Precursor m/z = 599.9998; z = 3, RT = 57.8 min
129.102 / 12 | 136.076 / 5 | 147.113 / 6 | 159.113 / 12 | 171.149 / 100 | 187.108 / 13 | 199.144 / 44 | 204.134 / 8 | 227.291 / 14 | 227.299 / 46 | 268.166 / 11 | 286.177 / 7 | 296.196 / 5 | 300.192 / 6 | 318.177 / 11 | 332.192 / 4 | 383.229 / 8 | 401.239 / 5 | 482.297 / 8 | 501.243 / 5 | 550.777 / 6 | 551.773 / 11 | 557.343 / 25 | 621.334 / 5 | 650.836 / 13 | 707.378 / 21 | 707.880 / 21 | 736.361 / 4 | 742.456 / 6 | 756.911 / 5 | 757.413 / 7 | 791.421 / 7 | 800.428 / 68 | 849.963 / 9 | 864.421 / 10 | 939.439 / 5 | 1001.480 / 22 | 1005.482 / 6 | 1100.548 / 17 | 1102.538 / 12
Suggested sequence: VVSVLTVVHQDW(+3.99)LNGK
Confidence: high
Mods: oxidation to kynurenine on W12; Error: -0.5 ppm; Intensity explained: 73%; Bonds covered: 13 of 15; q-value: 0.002; Organism: Homo sapiens; Neutral mass: 1796.978 Da
Explained peaks: 129.102 -> y1-H2O, 147.113 -> y1, 171.149 -> a2, 187.108 -> y2-NH3, 199.144 -> b2, 204.134 -> y2, 268.166 -> b3-H2O, 286.177 -> b3, 300.192 -> internal SVL, 318.177 -> y3, 401.239 -> internal SVLT, 501.243 -> y8^2+, 550.777 -> y9^2+, 621.334 -> y5, 650.836 -> y11^2+, 707.378 -> y12^2+, 707.880 -> y12^2+ isotope, 736.361 -> y6, 756.911 -> y13^2+, 757.413 -> y13^2+ isotope, 791.421 -> y14-H2O^2+, 800.428 -> y14^2+, 849.963 -> y15^2+, 864.421 -> y7, 1001.480 -> y8, 1100.548 -> y9

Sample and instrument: Organism: Homo sapiens. The peptides come from proteins digested with trypsin. Fragmentation: HCD; instrument: Orbitrap Exploris 480.